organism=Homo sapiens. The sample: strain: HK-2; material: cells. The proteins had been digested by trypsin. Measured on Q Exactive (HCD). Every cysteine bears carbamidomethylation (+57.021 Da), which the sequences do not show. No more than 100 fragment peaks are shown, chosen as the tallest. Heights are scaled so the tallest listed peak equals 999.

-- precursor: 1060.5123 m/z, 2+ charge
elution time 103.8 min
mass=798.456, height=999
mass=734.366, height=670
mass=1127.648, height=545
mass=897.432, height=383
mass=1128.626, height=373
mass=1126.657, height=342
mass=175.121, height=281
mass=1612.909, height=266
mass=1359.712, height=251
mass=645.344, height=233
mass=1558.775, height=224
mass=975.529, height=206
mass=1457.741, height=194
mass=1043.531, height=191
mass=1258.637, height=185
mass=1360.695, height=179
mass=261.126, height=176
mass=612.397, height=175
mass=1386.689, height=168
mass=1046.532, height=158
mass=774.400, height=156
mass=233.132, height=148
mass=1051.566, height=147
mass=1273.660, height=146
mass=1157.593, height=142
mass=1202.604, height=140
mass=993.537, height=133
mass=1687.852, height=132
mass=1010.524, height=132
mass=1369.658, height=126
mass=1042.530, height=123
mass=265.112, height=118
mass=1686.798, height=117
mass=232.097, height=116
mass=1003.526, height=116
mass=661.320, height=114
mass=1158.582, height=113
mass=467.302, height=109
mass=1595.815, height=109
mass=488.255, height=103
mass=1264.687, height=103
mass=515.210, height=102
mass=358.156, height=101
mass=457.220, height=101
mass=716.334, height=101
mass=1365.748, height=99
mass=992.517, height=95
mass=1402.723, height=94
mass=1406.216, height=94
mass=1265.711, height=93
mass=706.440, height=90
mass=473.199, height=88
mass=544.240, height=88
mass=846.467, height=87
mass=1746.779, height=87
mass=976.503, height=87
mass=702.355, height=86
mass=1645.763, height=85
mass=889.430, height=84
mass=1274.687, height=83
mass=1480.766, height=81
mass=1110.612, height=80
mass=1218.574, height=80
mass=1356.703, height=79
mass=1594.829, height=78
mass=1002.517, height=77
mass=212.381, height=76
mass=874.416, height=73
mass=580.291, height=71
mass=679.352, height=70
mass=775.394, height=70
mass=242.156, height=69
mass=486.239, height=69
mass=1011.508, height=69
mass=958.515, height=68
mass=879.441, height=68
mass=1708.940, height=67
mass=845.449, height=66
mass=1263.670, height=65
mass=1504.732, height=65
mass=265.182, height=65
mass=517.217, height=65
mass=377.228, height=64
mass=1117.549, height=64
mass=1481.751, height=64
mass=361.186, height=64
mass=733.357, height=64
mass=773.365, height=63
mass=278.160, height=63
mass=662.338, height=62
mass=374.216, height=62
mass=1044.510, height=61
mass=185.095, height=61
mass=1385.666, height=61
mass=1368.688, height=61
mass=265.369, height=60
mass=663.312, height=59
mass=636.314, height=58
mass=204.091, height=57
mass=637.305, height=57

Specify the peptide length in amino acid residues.
20 residues.

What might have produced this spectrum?
SGSMAGATAQTFIYPMEVMK
How sure: very strong, 99%

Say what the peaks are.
[(232.097, "b3"), (261.126, "y2-NH3"), (278.160, "y2"), (377.228, "y3"), (457.220, "internal PMEV"), (488.255, "y4-H2O"), (637.305, "y5"), (734.366, "y6"), (879.441, "y16^2"), (897.432, "y7"), (992.517, "y8-H2O"), (1010.524, "y8"), (1157.593, "y9"), (1258.637, "y10"), (1368.688, "y11-H2O"), (1369.658, "y11-NH3"), (1386.689, "y11"), (1457.741, "y12"), (1558.775, "y13")]

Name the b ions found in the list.
b3.

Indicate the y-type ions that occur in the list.
y2, y3, y5, y6, y7, y8, y9, y10, y11, y12, y13 and y16.